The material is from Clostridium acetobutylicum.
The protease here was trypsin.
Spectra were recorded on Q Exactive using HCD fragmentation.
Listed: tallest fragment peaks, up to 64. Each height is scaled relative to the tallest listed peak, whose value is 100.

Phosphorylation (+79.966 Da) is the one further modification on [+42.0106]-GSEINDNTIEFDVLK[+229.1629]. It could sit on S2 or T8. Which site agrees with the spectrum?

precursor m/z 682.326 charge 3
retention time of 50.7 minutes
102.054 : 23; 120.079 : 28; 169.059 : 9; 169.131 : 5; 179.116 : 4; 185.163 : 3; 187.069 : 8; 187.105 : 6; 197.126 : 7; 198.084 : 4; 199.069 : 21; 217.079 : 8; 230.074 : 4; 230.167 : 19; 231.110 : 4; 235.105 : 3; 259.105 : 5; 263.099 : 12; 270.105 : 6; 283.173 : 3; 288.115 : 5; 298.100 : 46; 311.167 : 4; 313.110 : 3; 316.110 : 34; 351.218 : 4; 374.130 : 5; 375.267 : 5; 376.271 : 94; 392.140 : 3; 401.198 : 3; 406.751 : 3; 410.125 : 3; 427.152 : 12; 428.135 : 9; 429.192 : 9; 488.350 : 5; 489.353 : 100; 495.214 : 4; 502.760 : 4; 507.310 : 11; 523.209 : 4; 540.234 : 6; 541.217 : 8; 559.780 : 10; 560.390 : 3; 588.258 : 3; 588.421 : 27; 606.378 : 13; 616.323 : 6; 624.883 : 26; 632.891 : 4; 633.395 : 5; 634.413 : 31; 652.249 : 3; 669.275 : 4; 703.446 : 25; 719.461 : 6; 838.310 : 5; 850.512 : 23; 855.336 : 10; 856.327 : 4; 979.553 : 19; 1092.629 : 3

The modification lies on T8, hence [+42.0106]-GSEINDNT[+79.9663]IEFDVLK[+229.1629]. There is a fit between b2 at 187.069, b3 at 316.110 and b4 at 429.192 and T8, and none between b2 at 187.069, b3 at 316.110 and b4 at 429.192 and S2.

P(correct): 99%
Fragment assignments:
- 102.054: Imm-E
- 120.079: Imm-F
- 169.059: b2-H2O
- 187.069: b2
- 199.069: int(SE-H2O)
- 217.079: int(SE)
- 230.074: int(ND)
- 230.167: tag ion
- 235.105: int(FD-CO)
- 263.099: int(FD)
- 288.115: a3
- 298.100: b3-H2O
- 316.110: b3
- 374.130: int(EFD-H2O)
- 376.271: y1
- 392.140: int(EFD)
- 401.198: a4
- 429.192: b4
- 489.353: y2
- 588.421: y3
- 703.446: y4
- 850.512: y5
- 855.336: b8-H3PO4
- 979.553: y6
- 1092.629: y7